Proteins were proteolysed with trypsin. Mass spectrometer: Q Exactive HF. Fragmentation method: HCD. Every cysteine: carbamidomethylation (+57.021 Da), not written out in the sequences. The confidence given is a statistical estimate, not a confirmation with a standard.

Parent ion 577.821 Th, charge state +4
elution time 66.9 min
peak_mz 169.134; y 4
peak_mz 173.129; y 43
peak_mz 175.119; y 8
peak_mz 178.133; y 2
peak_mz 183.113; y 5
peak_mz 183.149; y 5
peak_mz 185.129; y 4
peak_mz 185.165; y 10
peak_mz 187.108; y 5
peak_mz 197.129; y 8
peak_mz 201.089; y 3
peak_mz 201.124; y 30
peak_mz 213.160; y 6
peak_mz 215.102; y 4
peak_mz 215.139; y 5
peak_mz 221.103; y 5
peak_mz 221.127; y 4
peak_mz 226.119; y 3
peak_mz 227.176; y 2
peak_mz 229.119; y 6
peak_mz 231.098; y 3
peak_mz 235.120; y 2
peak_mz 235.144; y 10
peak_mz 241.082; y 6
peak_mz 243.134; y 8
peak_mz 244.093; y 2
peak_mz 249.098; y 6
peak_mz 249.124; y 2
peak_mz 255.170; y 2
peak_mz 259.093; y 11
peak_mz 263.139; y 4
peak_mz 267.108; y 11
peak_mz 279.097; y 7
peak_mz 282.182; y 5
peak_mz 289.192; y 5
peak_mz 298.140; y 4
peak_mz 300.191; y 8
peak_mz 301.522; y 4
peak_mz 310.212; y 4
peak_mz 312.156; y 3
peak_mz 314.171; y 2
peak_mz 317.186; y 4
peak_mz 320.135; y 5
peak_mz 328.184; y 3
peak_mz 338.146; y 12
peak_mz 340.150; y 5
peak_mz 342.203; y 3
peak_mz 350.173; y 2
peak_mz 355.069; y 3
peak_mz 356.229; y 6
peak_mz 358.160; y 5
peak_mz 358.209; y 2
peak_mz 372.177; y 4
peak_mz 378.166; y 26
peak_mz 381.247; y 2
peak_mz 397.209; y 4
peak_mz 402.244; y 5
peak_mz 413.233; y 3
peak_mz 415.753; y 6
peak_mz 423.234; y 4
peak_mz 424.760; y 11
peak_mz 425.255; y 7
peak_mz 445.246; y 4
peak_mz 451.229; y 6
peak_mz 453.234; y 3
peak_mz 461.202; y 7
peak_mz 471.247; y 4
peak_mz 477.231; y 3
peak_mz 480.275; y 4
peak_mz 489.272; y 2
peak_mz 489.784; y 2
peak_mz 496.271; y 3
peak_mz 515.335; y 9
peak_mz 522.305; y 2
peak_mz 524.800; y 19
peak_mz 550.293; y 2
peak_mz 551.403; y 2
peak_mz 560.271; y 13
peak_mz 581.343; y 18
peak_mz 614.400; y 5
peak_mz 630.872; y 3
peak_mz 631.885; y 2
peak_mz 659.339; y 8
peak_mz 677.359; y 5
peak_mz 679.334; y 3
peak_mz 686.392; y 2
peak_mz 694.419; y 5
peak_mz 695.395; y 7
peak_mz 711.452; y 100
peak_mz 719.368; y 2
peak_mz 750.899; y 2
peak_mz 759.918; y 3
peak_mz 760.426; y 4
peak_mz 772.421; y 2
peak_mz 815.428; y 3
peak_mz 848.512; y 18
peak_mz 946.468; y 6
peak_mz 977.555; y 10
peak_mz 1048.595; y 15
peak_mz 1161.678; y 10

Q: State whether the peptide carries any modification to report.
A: No reportable modification.

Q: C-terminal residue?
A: Arginine, written R.

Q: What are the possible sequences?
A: TVVYDVLEEVIAEHPVLLNR
Est. probability: 99%
Lower-ranked matches: none

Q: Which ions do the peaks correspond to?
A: 711.45: y6, 173.13: a2, 201.12: b2, 378.17: internal VYD, 524.80: y9 2+, 848.51: y7, 581.34: y10 2+, 1048.60: y9, 560.27: b5-H2O, 338.15: internal AEH, 259.09: internal EE, 424.76: y7 2+, 267.11: internal EH, 977.56: y8, 185.17: internal VL-CO, 235.14: internal VY-CO, 1161.68: y10, 515.34: y4, 243.13: internal LE, 175.12: y1, 659.34: b6-H2O, 197.13: internal PV, 300.19: b3, 695.40: y12 2+, 279.10: internal YD, 249.10: internal EH-H2O, 229.12: internal EV, 213.16: internal VL, 356.23: y6 2+, 451.23: internal IAEH, 241.08: internal EE-H2O, 282.18: b3-H2O, 320.14: internal AEH-H2O, 183.11: b2-H2O, 677.36: b6, 340.15: internal EEV-H2O, 187.11: internal DV-CO, 358.16: internal EEV, 694.42: y6-NH3, 614.40: y5, 215.14: internal LE-CO, 402.24: y3, 263.14: internal VY, 185.13: internal IA, 310.21: internal PVL, 471.25: internal VLEE, 169.13: internal PV-CO, 372.18: internal LEE, 445.25: b4-H2O, 480.28: y8-H2O 2+, 760.43: y13 2+ M+1, 215.10: internal DV, 630.87: y11 2+, 759.92: y13 2+, 231.10: internal EE-CO, 342.20: internal VLE, 201.09: internal AE, 235.12: internal HP, 314.17: internal IAE, 772.42: b7-H2O, 227.18: internal LL, 686.39: y12-H2O 2+

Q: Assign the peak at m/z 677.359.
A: The peak at m/z 677.359 is assigned to b6, which represents the first 6 residues (TVVYDV), charge 1+.

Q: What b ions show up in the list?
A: b2, b3 and b6.

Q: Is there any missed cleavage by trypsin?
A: No missed sites.

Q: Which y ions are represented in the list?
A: y1, y3, y4, y5, y6, y7, y8, y9, y10, y11, y12 and y13.